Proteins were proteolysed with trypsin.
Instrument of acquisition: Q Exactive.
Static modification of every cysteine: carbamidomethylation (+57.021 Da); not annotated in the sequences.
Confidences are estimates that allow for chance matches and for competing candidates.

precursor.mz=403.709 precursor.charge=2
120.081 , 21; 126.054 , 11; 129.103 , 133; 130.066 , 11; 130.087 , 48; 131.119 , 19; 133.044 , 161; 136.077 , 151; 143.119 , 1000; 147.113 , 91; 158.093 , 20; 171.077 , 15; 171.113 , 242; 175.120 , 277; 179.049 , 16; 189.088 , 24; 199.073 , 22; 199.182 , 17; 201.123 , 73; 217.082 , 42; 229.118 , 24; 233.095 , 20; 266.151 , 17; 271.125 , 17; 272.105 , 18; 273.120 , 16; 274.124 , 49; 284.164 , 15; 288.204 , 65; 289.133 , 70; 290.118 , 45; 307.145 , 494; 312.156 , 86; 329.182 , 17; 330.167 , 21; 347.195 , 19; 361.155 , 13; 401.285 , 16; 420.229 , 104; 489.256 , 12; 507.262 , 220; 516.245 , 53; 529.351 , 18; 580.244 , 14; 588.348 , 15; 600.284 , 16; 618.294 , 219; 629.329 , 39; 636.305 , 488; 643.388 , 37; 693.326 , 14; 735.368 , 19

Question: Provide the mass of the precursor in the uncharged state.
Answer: It comes to 805.403 Da, via (m/z − 1.00728) × 2.

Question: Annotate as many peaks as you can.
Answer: 129.103 = y1-H2O; 130.087 = y1-NH3; 133.044 = immonium C(cam); 143.119 = a2; 147.113 = y1; 171.113 = b2; 189.088 = int(ES-CO); 199.073 = int(ES-H2O); 201.123 = int(SL); 217.082 = int(ES); 229.118 = int(VE); 274.124 = int(LC); 289.133 = y2-H2O; 290.118 = y2-NH3; 307.145 = y2; 312.156 = int(ESL-H2O); 330.167 = int(ESL); 361.155 = int(SLC); 420.229 = y3; 489.256 = y4-H2O; 507.262 = y4; 618.294 = y5-H2O; 636.305 = y5; 735.368 = y6

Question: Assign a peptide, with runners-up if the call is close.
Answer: AVESLCK
Estimated probability: 99%
Alternative assignments: none found